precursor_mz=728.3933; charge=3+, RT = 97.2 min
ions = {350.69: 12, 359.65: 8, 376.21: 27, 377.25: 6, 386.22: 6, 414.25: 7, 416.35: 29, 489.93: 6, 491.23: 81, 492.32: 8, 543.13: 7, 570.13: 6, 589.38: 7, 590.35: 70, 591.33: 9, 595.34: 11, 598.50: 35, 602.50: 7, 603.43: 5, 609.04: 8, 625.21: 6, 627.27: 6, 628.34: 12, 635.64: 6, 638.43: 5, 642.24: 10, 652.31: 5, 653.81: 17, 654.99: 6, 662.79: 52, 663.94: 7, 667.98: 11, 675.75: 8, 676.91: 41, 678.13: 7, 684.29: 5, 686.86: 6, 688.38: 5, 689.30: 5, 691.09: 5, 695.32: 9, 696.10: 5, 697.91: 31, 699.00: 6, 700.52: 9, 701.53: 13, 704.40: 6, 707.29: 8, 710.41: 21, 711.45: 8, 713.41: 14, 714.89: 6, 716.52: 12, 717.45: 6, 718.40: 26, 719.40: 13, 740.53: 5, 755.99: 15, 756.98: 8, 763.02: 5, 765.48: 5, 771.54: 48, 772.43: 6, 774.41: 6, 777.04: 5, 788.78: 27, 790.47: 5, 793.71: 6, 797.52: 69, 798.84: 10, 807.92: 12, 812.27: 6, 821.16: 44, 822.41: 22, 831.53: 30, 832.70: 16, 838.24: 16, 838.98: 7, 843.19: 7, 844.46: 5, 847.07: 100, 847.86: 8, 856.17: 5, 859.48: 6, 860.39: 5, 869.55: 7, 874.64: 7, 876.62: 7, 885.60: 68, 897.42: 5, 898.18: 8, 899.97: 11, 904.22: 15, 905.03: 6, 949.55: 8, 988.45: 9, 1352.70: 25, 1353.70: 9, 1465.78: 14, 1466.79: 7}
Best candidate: ADNIEVFAQGHGIIQVDK[+229.1629]
Confidence: firm, 99%
Not ruled out: none in contention
PTMs: a TMT 6/10/11-plex tag on K18 | Formula: C94[13C]4H156N25[15N]O30 | Calculated monoisotopic mass: 2182.1585 Da | Precursor error: -0.2 ppm | Cleavages seen: 12 of 17 | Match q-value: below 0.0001 | Protein: Tripeptidyl-peptidase 2 (TPP2, P29144) | Location: 489-506 | Organism: Homo sapiens | Neutral mass: 2182.158 Da | Order not fixed by the main ion series: A1-N3, G10-I13
Interpreted peaks: 359.65 (y4++), 376.21 (y1), 377.25 (y1 isotope), 414.25 (b4), 416.35 (y5++), 491.23 (y2), 492.32 (y2 isotope), 543.13 (b5), 590.35 (y3), 591.33 (y3 isotope), 598.50 (y9++), 625.21 (b6-NH3), 628.34 (y15+++), 642.24 (b6), 653.81 (y10-NH3++ or y10-H2O++), 662.79 (y10++), 667.98 (b13-H2O++), 676.91 (b13++), 697.91 (y11++), 718.40 (y4), 719.40 (y4 isotope), 771.54 (y12++), 797.52 (b15++), 821.16 (y13++), 831.53 (y5), 832.70 (y5 isotope), 847.07 (b16++), 885.60 (y14++), 988.45 (b9), 1352.70 (b13), 1353.70 (b13 isotope), 1465.78 (b14), 1466.79 (b14 isotope)

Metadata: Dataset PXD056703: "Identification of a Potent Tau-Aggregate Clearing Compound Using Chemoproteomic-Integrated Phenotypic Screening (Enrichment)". Species: Homo sapiens. Sample details: strain: SH-SY5Y; material: cell lysate; extract: streptavidin enrichment of probe-labelled proteins. Proteolytic enzyme: trypsin. Run on Orbitrap Fusion Lumos, fragmented with CID. Expect fragment mass errors of up to 0.5 m/z.